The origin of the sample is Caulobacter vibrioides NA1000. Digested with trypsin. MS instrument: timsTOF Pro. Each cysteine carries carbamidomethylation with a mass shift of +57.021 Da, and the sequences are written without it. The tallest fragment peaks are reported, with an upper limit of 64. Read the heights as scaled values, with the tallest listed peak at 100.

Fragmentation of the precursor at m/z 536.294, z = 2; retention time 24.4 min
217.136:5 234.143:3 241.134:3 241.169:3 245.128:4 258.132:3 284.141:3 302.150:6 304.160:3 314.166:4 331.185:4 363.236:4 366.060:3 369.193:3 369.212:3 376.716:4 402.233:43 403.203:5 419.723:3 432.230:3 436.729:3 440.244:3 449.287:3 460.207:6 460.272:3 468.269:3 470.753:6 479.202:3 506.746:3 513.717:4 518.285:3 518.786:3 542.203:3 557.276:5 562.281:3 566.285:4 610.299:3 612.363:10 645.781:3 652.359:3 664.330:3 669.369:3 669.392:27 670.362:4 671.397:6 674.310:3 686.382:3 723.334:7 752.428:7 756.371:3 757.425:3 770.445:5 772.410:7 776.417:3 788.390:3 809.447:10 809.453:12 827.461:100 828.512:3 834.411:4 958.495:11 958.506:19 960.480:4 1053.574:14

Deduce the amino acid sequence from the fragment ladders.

The precursor ion (m/z 536.294, charge 2+) has a neutral mass of 1070.573 Da.

With water plus a proton (19.018) as the starting point, the y ladder from the C-terminus reads:
y2 234.143: +215.125 = a gap (could be K + S, in either order)
y4 402.233: +168.090 = a gap (could be A + P, in either order)
y6 612.363: +210.130 = a gap (could be L/I + P, in either order)
y7 669.392: +57.029 = G
y8 770.445: +101.053 = T
y9 827.461: +57.016 = G
y10 958.506: +131.045 = M
Interval from the last y ion to the full peptide (MH+): 113.07 = L/I

Take a proton (1.007) as the start and read the b series from the N-terminus:
b2 245.128: +244.121 = a gap (could be F + P, or L/I + M, in either order)
b3 302.150: +57.022 = G
b4 403.203: +101.053 = T
b6 557.276: +154.073 = a gap (could be G + P, in either order)
b7 670.362: +113.086 = L/I

Joining the ladders at b 557.276 and y 612.363: 97.05 = P

Putting the steps together: LMGTGPL[168.090 Da][215.125 Da]. This is not a full sequence. Each L may be isoleucine.

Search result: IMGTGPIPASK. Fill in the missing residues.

PA weighs 168.090, for the gap of 168.090.
SK weighs 215.127, for the gap of 215.125.
Total: 1070.579 Da calculated, 1070.573 Da from the precursor.

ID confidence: secure
Annotated peaks:
| m/z | ion |
|---|---|
| 217.14 | a2 |
| 234.14 | y2 |
| 245.13 | b2 |
| 284.14 | b3-H2O |
| 302.15 | b3 |
| 369.21 | int(TGPI) |
| 376.72 | y8-H2O(2+) |
| 402.23 | y4 |
| 403.20 | b4 |
| 470.75 | y10-H2O(2+) |
| 557.28 | b6 |
| 612.36 | y6 |
| 652.36 | b7-H2O |
| 669.39 | y7 |
| 670.36 | b7 |
| 752.43 | y8-H2O |
| 770.45 | y8 |
| 809.45 | y9-H2O |
| 827.46 | y9 |
| 958.51 | y10 |